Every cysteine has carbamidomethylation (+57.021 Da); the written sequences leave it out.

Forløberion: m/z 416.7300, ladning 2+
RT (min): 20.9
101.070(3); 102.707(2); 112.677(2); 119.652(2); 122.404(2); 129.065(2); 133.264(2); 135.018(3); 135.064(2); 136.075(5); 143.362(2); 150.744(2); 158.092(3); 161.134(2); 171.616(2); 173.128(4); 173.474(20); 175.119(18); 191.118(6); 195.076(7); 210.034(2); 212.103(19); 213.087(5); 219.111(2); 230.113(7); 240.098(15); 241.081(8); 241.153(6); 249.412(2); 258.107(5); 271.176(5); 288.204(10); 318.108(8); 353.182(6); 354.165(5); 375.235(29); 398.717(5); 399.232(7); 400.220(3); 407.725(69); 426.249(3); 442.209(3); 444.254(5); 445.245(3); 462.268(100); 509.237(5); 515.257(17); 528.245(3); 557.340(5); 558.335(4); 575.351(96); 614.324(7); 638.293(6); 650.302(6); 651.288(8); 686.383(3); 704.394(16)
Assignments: 462.27 is y4+, 575.35 is y5+, 407.73 is precursor-H2O++, 375.24 is y3+, 175.12 is y1+, 704.39 is y6+, 240.10 is b2-H2O+, 288.20 is y2+, 241.08 is b2-NH3+, 230.11 is a2+, 353.18 is b3-H2O+, 354.17 is b3-NH3+, 271.18 is y2-NH3+, 444.25 is y4-H2O+, 258.11 is b2+, 557.34 is y5-H2O+, 686.38 is y6-H2O+, 445.25 is y4-NH3+, 101.07 is a1+, 158.09 is y1-NH3+
Best candidate: QELSSLR (0.99)
PTMs: none
Chemical formula: C34H61N11O13
Precursor mass error: +0.5 ppm
Intensity explained: 69%
Protein match: 60S ribosomal protein L35 (rpl35, B6JWH3)
Residues: 25-31
Species: Schizosaccharomyces japonicus

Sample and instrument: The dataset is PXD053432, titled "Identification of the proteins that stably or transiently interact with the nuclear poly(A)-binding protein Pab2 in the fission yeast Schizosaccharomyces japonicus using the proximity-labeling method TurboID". The sample was taken from Schizosaccharomyces japonicus. Conditions of this sample: material: vegetative cells; genotype: parental strain (untagged); treatment: no bait (parental control); extract: streptavidin enrichment of biotinylated proteins. Digestion was done with trypsin. The fragmentation method was HCD, and the measurements were made on Orbitrap Fusion.